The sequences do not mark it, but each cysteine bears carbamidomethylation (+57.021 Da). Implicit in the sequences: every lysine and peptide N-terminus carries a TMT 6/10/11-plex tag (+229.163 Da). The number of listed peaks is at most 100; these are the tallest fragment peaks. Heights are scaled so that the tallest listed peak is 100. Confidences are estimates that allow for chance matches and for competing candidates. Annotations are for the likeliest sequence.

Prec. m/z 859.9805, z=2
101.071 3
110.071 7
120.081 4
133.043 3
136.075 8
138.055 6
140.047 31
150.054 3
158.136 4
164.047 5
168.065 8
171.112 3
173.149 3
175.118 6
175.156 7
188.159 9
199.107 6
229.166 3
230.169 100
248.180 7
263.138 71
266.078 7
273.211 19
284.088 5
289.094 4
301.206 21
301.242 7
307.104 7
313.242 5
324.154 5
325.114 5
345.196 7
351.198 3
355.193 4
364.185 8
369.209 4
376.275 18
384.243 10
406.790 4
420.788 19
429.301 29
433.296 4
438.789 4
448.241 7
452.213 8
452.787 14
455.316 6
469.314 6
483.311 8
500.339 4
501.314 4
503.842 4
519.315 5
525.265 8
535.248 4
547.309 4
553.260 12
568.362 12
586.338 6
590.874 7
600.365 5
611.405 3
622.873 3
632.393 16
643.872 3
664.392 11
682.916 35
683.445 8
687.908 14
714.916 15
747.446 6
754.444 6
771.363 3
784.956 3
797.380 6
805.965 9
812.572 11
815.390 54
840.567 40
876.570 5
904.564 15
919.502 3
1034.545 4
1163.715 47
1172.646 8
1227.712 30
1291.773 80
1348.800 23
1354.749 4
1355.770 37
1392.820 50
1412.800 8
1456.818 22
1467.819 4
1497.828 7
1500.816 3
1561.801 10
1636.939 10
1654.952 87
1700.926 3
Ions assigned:
101.071: immonium Q
120.081: immonium F
230.169: tag ion
263.138: y2
273.211: a1
301.206: b1
324.154: int PPE
364.185: y3
384.243: b2-CH4SO
448.241: b2
452.213: int PPEQ
483.311: b3-CH4SO
501.314: b5++
519.315: a3
547.309: b3
553.260: int PPEQT
797.380: y7-H2O
815.390: y7
840.567: b4-CH4SO
876.570: a4
904.564: b4
1163.715: b7-CH4SO
1172.646: y8
1227.712: b7
1291.773: b8-CH4SO
1354.749: y10-CH4SO
1355.770: b8
1392.820: b9-CH4SO
1456.818: b9
Ranking:
- AM[Oxidation]VKPPEQTPF	99%
Intensity explained: 52%
Cleavages seen: 8 of 10
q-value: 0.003
Specificity: one end was not made by the enzyme
Stretches of unproven order: P6-E7, P10-F11

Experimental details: Species sampled: Nematostella vectensis. Recorded for this sample: material: decellularized mesoglea (extracellular matrix). The peptides result from digestion with trypsin. Instrument | Q Exactive.